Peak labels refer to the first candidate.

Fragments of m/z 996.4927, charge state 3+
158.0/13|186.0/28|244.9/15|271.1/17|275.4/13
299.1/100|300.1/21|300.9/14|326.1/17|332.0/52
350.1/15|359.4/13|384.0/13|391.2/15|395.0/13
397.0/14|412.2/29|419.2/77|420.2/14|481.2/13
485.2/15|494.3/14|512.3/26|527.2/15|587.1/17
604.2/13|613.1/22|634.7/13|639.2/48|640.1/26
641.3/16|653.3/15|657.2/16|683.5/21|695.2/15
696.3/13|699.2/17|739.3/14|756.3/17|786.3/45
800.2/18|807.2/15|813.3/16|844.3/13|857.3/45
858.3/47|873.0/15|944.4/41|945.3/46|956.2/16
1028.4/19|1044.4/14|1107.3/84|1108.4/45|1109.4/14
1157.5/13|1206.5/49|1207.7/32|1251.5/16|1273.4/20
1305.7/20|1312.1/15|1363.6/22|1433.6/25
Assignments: 158.0: a2, 186.0: b2, 271.1: a3, 299.1: b3, 332.0: y3, 412.2: b4, 419.2: y4, 420.2: y4 M+1, 494.3: b5-NH3, 639.2: y6, 640.1: y6 M+1, 653.3: y12++, 786.3: y7, 813.3: b16++, 857.3: y8, 944.4: y9, 1028.4: b10, 1107.3: y10, 1108.4: y10 M+1, 1206.5: y11, 1207.7: y11 M+1, 1305.7: y12, 1433.6: y14
Interpretation: NAIIVDESADLDQAVAGVVYSAFGYSGQK
Confidence: very high, 99%
PTMs: none
Formula: C132H203N33O46
Mass error: +0.1 ppm
Cleavages seen: 15 of 28
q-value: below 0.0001
Source protein: L-glutamate gamma-semialdehyde dehydrogenase (Tery_3446, Q10YY5)
Residues the ladder does not order: N1-A2, V5-D10, L11-V15, G24-Y25, G27-K29

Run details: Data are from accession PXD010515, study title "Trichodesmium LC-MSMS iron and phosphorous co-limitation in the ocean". In terms of species, the sample is from Trichodesmium erythraeum IMS101. The sample: strain: IMS101. Enzymatic digestion was performed using trypsin. Data were collected on Orbitrap Fusion. The fragment scans are low resolution (about ±0.5 m/z).